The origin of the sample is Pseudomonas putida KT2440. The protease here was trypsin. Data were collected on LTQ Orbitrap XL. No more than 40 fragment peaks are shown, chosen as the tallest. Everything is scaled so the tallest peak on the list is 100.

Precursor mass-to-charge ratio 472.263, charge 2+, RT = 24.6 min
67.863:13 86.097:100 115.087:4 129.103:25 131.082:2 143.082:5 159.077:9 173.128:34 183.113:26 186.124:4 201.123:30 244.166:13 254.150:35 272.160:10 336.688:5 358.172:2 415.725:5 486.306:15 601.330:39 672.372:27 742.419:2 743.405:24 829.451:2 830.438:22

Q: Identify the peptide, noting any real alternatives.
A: LSAAN[+0.9840]GGKPK - 99%

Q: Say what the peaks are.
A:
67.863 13 unknown
86.097 100 Imm-L/I
115.087 4 internal AA-CO
129.103 25 y(1)-H2O
131.082 2 internal SA-CO
143.082 5 internal AA
159.077 9 internal SA
173.128 34 a(2)
183.113 26 b(2)-H2O
186.124 4 internal GK
201.123 30 b(2)
244.166 13 y(2)
254.150 35 b(3)-H2O
272.160 10 b(3)
336.688 5 y(7)²⁺
358.172 2 internal N[+0.9840]GGK
415.725 5 y(9)²⁺
486.306 15 y(5)
601.330 39 y(6)
672.372 27 y(7)
742.419 2 unknown
743.405 24 y(8)
829.451 2 unknown
830.438 22 y(9)

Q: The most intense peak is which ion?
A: The peak at m/z 86.097 is Imm-L/I: the immonium ion of leucine or isoleucine.